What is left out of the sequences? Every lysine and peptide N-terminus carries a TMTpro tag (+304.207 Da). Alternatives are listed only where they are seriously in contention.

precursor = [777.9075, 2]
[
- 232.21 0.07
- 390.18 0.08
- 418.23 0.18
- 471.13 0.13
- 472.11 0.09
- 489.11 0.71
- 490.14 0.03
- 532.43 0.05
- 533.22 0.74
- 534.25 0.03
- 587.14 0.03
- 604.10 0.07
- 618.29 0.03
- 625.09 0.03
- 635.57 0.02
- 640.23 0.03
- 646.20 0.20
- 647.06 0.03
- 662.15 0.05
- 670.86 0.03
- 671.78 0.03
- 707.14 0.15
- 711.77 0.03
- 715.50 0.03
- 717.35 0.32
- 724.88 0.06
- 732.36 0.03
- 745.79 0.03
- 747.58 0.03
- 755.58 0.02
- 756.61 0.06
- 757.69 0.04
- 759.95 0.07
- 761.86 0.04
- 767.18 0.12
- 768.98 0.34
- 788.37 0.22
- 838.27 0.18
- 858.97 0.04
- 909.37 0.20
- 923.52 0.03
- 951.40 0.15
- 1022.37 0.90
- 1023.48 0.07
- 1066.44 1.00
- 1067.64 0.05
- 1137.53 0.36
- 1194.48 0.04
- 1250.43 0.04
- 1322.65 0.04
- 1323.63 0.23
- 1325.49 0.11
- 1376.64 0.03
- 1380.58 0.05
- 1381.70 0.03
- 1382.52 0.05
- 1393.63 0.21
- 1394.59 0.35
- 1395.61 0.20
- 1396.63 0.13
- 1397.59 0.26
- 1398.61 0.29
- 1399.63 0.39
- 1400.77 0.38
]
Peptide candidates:
  LDLAAYDQEGR [0.99]
Formula: C61[13C]7H108N16[15N]2O23 | Calculated monoisotopic mass: 1553.8010 Da | Bond coverage: 10 of 10 | Protein: Nuclear pore membrane glycoprotein 210 (NUP210, Q8TEM1) | Protein's organism: Homo sapiens | Neutral mass: 1553.800 Da | Residues the ladder does not order: none
Peak assignments:
390.18 a1
418.23 b1
471.13 y4-H2O
489.11 y4
490.14 y4 isotope
533.22 b2
534.25 b2 isotope
587.14 y5-NH3
604.10 y5
618.29 a3
646.20 b3
647.06 b3 isotope
717.35 b4
767.18 y6
768.98 precursor-H2O++
788.37 b5
838.27 y7
909.37 y8
923.52 a6
951.40 b6
1022.37 y9
1023.48 y9 isotope
1066.44 b7
1067.64 b7 isotope
1137.53 y10
1194.48 b8
1323.63 b9
1380.58 b10
1381.70 b10 isotope

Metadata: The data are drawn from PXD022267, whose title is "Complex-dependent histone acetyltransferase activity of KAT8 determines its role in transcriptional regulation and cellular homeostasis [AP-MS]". Sample origin: Homo sapiens. The proteins had been digested by trypsin. The peptide ions were fragmented by CID; the mass spectrometer was Orbitrap Fusion Lumos. Fragments were measured at unit resolution, so match them within 0.5 m/z.